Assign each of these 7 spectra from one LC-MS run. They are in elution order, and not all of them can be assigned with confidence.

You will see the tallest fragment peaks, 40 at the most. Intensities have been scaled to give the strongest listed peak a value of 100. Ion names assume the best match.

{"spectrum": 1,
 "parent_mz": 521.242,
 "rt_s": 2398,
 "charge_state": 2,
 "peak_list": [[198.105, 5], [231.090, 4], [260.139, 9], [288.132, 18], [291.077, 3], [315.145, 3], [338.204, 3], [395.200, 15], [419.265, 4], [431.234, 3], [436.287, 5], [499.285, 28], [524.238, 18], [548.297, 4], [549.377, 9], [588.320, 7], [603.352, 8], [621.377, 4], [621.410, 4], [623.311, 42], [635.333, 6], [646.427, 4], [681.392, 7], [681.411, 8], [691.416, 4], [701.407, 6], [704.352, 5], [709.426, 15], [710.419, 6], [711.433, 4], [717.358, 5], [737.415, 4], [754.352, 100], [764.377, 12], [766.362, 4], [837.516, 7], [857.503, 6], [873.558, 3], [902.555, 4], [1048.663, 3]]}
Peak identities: 395.20 y3+, 524.24 y4+, 623.31 y5+, 754.35 y6+, 288.13 b2+, 260.14 a2+
Sequence: TWMVEYGR (0.99)
PTMs: none; Intensity explained: 49%; Organism: Homo sapiens; Residues whose order the peaks leave open: T1-W2, Y6-R8

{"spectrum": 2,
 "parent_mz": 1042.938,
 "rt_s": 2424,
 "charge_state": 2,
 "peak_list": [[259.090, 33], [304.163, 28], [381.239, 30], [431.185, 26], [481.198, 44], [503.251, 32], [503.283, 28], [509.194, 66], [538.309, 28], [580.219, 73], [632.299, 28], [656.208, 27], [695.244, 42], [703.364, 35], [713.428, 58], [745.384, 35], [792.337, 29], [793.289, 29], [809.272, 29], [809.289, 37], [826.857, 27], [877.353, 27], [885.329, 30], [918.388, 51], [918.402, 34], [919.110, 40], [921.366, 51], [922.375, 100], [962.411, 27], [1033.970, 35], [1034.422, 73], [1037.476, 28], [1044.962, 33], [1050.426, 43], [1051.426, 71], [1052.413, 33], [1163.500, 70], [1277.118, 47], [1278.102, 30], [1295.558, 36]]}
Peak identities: 304.16 y2+, 503.25 y4+, 632.30 y5+, 792.34 y6+, 921.37 y7+, 1050.43 y8+, 1163.50 y9+, 509.19 b4+, 580.22 b5+, 695.24 b6+, 809.29 b7+, 922.38 b8+, 1034.42 parent-NH3++, 259.09 EE internal
Sequence: YSEEAN[+0.9840]NLIEEC[+57.0215]EQAER (0.50) / YSEEANN[+0.9840]LIEEC[+57.0215]EQAER (0.45)
Organism: Homo sapiens

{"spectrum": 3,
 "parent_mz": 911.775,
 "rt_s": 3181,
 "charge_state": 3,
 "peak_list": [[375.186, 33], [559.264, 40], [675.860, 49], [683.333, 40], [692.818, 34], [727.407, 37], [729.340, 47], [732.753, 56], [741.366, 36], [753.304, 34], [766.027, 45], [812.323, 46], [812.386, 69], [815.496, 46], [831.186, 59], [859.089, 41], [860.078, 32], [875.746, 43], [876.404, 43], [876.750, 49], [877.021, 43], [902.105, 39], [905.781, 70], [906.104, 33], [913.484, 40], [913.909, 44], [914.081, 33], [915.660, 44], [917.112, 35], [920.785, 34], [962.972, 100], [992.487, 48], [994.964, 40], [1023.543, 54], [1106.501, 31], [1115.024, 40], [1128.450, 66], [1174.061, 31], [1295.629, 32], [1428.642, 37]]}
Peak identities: 683.33 y6+, 1023.54 y10+, 675.86 y13++, 992.49 y19++, 375.19 y4-NH3+, 905.78 parent-H2O+++, 906.10 parent-NH3+++
Sequence: HSPALEDADFDGKPMVLVAGQYSTGK (0.25)

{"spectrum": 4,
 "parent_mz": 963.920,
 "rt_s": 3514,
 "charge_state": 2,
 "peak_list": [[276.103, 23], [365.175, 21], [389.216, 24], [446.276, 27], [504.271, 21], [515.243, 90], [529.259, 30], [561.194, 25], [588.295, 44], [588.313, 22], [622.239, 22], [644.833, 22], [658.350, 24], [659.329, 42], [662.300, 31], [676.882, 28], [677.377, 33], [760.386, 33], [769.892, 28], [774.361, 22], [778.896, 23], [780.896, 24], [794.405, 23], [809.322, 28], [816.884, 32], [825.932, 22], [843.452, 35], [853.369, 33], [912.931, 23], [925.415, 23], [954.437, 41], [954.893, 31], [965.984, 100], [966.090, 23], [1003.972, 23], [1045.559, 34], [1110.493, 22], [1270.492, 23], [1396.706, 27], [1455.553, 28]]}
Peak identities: 662.30 y6+, 809.32 y15++, 588.30 b5+, 659.33 b6+, 774.36 b7+, 529.26 y5-H2O+, 954.89 parent-H2O++
Sequence: [+26.0157]-LGIYDADGDGDFDVDDAK (0.40)

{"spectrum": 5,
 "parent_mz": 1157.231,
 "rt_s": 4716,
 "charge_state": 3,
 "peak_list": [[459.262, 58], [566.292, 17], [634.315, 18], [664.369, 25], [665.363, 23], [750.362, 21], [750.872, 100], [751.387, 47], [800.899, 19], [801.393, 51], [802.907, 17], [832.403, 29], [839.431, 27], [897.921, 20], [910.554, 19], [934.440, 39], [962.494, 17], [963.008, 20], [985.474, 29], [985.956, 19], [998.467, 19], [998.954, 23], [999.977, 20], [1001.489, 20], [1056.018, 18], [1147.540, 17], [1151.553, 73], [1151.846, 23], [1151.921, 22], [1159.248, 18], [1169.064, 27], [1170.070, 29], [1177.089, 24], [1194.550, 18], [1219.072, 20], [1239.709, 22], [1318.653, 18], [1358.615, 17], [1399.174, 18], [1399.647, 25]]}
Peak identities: 634.32 y11++, 897.92 y16++, 998.47 y18++, 1169.06 y21++, 1318.65 y24++, 459.26 b4+, 832.40 b7+
Sequence: MTLLNVC[+57.0215]SLVNNLNSPAEETGEVHEEELVAR with an M+2 precursor (0.45) / MTLLNVC[+57.0215]SLVNNLN[+0.9840]SPAEETGEVHEEELVAR with an M+1 precursor (0.05)

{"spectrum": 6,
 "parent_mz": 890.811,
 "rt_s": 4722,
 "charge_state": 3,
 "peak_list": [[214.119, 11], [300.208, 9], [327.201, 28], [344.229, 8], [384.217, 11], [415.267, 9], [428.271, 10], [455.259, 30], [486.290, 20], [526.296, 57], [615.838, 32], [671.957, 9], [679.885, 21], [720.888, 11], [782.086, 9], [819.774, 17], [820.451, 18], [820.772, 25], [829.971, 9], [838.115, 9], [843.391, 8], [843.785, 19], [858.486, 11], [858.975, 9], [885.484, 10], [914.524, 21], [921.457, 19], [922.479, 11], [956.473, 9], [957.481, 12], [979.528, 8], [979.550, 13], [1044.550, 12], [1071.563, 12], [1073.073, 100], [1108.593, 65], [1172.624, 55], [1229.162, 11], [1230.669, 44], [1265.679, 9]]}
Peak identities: 486.29 y4+, 921.46 y8+, 1230.67 y11+, 615.84 y11++, 679.89 y12++, 914.52 y16++, 1044.55 y18++, 1073.07 y19++, 1108.59 y20++, 1172.62 y21++, 1229.16 y22++, 819.77 y22+++, 214.12 b3+, 327.20 b4+, 455.26 b5+, 526.30 b6+, 843.39 b9+, 956.47 b10+, 720.89 b14++, 820.45 y14-H2O++
Sequence: AAALQAGMEIGWLKPVIGSQYPLEK (0.90)
PTMs: none; Intensity explained: 73%; Organism: Homo sapiens; Residues whose order the peaks leave open: M8-E9, G11-L13, P15-I17, G18-Y21, P22-K25

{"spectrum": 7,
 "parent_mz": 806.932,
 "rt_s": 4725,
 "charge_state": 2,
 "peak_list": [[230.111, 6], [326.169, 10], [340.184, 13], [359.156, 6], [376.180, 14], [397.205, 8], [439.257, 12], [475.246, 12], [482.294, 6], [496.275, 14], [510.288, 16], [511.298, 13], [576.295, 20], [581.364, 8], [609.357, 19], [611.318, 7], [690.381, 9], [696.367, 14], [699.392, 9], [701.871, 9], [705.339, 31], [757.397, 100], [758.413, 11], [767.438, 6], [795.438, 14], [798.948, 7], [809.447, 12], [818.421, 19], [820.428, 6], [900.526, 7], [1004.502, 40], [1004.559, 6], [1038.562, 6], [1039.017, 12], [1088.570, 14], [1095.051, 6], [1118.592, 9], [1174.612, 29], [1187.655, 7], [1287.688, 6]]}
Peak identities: 376.18 y3+, 475.25 y4+, 576.30 y5+, 705.34 y6+, 818.42 y7+, 1004.50 y8+, 1174.61 y10+, 1287.69 y11+, 757.40 y13++, 326.17 b3+, 439.26 b4+, 496.28 b5+, 609.36 b6+, 795.44 b7+, 359.16 y3-NH3+, 581.36 a6+, 767.44 a7+, 340.18 PEL internal, 397.21 PELG internal, 510.29 PELGL internal, 696.37 PELGLW internal
Sequence: VPELGLWLETVNDK (0.99)
PTMs: none; Intensity explained: 72%; Organism: Homo sapiens; Residues whose order the peaks leave open: P2-E3, N12-K14

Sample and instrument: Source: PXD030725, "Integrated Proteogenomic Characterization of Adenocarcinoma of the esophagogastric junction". Sample organism: Homo sapiens. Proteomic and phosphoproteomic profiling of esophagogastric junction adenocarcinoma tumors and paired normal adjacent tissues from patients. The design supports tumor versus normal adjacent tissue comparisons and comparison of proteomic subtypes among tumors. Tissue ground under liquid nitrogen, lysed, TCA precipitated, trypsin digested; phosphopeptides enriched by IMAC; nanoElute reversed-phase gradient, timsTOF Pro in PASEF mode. Experimental condition: material: esophagogastric junction tissue. Protein cleavage by trypsin.